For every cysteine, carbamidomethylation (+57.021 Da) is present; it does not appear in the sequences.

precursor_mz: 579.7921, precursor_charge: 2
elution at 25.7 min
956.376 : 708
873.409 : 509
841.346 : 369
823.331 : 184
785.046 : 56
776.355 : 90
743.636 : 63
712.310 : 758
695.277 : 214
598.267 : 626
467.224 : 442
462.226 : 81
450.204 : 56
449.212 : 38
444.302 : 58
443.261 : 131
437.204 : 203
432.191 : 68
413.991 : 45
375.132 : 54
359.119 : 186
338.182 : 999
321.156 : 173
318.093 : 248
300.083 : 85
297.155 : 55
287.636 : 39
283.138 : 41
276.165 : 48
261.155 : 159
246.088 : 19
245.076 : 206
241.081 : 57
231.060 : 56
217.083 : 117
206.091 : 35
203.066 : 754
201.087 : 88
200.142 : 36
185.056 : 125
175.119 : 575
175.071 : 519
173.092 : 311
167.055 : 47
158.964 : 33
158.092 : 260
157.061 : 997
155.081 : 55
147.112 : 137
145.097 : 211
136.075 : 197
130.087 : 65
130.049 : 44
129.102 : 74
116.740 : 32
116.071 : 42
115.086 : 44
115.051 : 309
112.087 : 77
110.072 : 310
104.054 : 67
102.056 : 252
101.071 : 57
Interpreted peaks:
175.119  y1 +R
276.165  y2 +T
462.226  y4 +GE
776.355  y7 +GQE
873.409  y8 +P
437.204  y8^2+
173.092  b2 +TA
158.092  y1-17
155.081  b2-18
145.097  a2
101.071  Imm-Q
102.056  Imm-E
112.087  Imm-R-17
Hits: {"TALPGQEGETR": "very high"}
Modifications: none
Formula: C47H79N15O19
Calculated monoisotopic mass: 1157.5677 Da
Precursor error: +1.7 ppm
Bonds covered: 6 of 10
Residues whose order the peaks leave open: T1-A2, G5-E7, G8-E9
Probable co-eluting peptide: SDDENMEYR, charge 2, m/z 579.72; its peaks: b2 203.066, b3 318.093, y2 338.182, y3 467.224, y4 598.267, y5 712.310, y6 841.346, y7 956.376

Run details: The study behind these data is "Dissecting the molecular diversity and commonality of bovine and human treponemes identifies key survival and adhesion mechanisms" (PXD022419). Experimental condition: material: cell pellet. The digest was prepared with trypsin. The data come from Q Exactive.